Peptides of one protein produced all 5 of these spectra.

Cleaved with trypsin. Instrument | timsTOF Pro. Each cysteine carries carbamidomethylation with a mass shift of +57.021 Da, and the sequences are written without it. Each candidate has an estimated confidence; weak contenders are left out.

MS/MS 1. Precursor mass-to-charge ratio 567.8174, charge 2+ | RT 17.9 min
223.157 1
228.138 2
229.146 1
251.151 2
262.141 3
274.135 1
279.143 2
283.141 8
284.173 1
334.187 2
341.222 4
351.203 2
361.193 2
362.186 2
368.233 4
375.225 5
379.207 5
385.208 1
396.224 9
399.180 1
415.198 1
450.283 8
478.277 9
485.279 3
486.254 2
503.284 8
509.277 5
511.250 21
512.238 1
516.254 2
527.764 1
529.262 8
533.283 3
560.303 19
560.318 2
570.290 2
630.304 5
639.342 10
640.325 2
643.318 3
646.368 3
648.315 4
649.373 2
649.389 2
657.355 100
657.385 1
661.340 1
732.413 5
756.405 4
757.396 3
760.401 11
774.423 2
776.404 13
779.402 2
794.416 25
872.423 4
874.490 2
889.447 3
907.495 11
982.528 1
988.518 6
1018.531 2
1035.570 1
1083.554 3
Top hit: VQLHPGQLDK (prob. 0.99)
Peak annotations: y2 at 262.141; y3 at 375.225; y4 at 503.284; y5 at 560.303; y6 at 657.355; y7 at 794.416; y8 at 907.495; y9 at 1035.570; b2 at 228.138; b3 at 341.222; b4 at 478.277; b7 at 760.401; b9 at 988.518; y4-H2O at 485.279; y4-NH3 at 486.254; y6-H2O at 639.342; y6-NH3 at 640.325; y7-H2O at 776.404; y9-NH3 at 1018.531; y9-H2O++ at 509.277; a4 at 450.283; a7 at 732.413; int LH-CO at 223.157; int LH at 251.151; int PGQ at 283.141; int QLH at 379.207; int PGQL at 396.224; int PGQLD at 511.250

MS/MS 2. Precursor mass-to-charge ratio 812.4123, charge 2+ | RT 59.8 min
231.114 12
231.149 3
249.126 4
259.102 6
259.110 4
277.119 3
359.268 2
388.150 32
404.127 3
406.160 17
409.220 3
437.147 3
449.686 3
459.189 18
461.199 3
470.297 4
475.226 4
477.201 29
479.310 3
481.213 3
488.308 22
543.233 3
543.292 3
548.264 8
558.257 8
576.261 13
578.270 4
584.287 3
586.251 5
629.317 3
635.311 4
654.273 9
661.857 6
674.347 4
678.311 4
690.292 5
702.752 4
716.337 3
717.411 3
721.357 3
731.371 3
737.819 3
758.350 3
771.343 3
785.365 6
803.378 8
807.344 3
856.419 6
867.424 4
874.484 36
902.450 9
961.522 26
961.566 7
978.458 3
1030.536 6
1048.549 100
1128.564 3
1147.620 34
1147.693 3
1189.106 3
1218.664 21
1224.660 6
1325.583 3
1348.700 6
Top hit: EFEAVSSGTEVELVK (prob. 0.99)
Peak annotations: y3 at 359.268; y4 at 488.308; y8 at 874.484; y9 at 961.522; y10 at 1048.549; y11 at 1147.620; y12 at 1218.664; y13++ at 674.347; b2 at 277.119; b3 at 406.160; b4 at 477.201; b5 at 576.261; b8 at 807.344; y4-H2O at 470.297; y10-H2O at 1030.536; b2-H2O at 259.110; b3-H2O at 388.150; b4-H2O at 459.189; b5-H2O at 558.257; a2 at 249.126

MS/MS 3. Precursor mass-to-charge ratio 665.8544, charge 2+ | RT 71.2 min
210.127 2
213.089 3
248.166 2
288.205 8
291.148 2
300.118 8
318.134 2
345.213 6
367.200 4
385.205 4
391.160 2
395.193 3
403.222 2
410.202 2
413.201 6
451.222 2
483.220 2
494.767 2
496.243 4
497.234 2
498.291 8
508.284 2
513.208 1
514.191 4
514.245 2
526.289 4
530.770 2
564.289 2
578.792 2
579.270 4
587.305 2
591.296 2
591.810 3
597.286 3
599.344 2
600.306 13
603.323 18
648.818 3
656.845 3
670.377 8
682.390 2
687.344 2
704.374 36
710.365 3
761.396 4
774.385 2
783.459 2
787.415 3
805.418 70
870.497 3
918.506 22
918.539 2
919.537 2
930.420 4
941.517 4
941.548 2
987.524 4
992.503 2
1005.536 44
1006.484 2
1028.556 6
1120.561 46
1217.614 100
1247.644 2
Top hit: LPDSLTTWEIR (prob. 0.99)
Peak annotations: y2 at 288.205; y4 at 603.323; y5 at 704.374; y6 at 805.418; y7 at 918.506; y8 at 1005.536; y9 at 1120.561; y10 at 1217.614; b4 at 413.201; b5 at 526.289; y5-NH3 at 687.344; y6-H2O at 787.415; y8-H2O at 987.524; y10-H2O++ at 600.306; b4-H2O at 395.193; b5-H2O at 508.284; b7-H2O at 710.365; a4 at 385.205; a5 at 498.291; prec-H2O++ at 656.845; int PD at 213.089; int PDS at 300.118; int SLTT at 403.222

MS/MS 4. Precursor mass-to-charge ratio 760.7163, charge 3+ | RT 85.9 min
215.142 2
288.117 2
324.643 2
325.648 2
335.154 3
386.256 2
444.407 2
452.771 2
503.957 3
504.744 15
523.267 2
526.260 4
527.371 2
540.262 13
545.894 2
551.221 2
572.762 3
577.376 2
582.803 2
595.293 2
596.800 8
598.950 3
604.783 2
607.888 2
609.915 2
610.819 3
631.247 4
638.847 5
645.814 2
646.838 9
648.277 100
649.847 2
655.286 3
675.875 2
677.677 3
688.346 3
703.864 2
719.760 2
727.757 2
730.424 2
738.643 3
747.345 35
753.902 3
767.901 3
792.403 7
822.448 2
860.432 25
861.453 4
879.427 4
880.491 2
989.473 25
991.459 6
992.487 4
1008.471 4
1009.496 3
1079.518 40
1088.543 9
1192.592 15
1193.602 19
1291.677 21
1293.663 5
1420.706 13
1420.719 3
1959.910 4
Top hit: YRFPLDSEALVELVPTDCR (prob. 0.99)
Peak annotations: y2 at 335.154; y4 at 551.221; y5 at 648.277; y5++ at 324.643; y6 at 747.345; y7 at 860.432; y8 at 989.473; y9 at 1088.543; b6 at 792.403; b7 at 879.427; b8 at 1008.471; b8++ at 504.744; b9 at 1079.518; b9++ at 540.262; b10 at 1192.592; b10++ at 596.800; b11 at 1291.677; b12 at 1420.706; y5-NH3 at 631.247; b8-NH3 at 991.459; int SEA at 288.117; b10 13C at 1193.602

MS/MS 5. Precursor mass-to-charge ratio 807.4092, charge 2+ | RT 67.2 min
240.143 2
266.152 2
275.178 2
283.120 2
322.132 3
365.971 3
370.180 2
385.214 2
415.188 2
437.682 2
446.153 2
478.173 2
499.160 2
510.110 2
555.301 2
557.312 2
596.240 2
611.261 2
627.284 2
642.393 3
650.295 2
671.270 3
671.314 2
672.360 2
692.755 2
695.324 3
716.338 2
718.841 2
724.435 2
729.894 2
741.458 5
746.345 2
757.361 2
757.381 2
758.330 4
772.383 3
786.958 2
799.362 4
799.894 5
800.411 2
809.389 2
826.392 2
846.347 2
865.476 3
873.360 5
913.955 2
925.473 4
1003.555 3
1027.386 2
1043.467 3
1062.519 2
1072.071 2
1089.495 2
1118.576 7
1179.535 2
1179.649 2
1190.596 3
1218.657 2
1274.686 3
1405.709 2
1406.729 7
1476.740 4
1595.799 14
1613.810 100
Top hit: HAMGVDFDVAPSLVR (prob. 0.99)
Peak annotations: y6 at 642.393; y7 at 741.458; y9 at 1003.555; y10 at 1118.576; y12 at 1274.686; y13 at 1405.709; y14 at 1476.740; b6 at 611.261; b7 at 758.330; b8 at 873.360; b10 at 1043.467; y7-NH3 at 724.435; b3-H2O at 322.132; prec at 1613.810

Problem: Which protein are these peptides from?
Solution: Complement component 5 (c5, A0A8C9XJE4, Sander lucioperca).